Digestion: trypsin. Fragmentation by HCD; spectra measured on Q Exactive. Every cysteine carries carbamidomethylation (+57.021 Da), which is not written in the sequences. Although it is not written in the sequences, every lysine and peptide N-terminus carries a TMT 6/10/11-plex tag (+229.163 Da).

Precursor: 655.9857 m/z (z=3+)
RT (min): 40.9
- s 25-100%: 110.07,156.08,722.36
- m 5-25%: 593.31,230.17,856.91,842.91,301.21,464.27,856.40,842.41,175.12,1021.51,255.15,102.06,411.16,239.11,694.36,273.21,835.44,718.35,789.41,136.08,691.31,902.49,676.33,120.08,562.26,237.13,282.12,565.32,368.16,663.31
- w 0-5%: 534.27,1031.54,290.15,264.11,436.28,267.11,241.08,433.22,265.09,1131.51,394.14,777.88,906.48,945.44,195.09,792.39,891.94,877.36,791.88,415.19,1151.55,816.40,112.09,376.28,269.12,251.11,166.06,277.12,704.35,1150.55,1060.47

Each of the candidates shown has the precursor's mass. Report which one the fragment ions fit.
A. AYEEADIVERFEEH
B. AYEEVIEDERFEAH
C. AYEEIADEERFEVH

C, that is, AYEEIADEERFEVH. Ion matches (b and y): 7 for A, 5 for B and 17 for C.

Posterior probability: 99%
Fragment matches: [(102.06, "imm(E)"), (110.07, "imm(H)"), (112.09, "imm(R-17)"), (120.08, "imm(F)"), (136.08, "imm(Y)"), (156.08, "y1"), (230.17, "tag ion"), (237.13, "y2-18"), (255.15, "y2"), (273.21, "a1"), (277.12, "int FE"), (301.21, "b1"), (415.19, "int EER"), (433.22, "int ERF"), (436.28, "a2"), (464.27, "b2"), (562.26, "int EERF"), (565.32, "a3"), (593.31, "b3"), (694.36, "a4"), (704.35, "b4-18"), (718.35, "b10(2+)"), (722.36, "b4"), (791.88, "b11(2+)"), (792.39, "b11(2+)+i"), (816.40, "y6"), (835.44, "b5"), (856.40, "b12(2+)"), (856.91, "b12(2+)+i"), (906.48, "b6"), (945.44, "y7"), (1021.51, "b7"), (1060.47, "y8"), (1131.51, "y9"), (1150.55, "b8"), (1151.55, "b8+i")]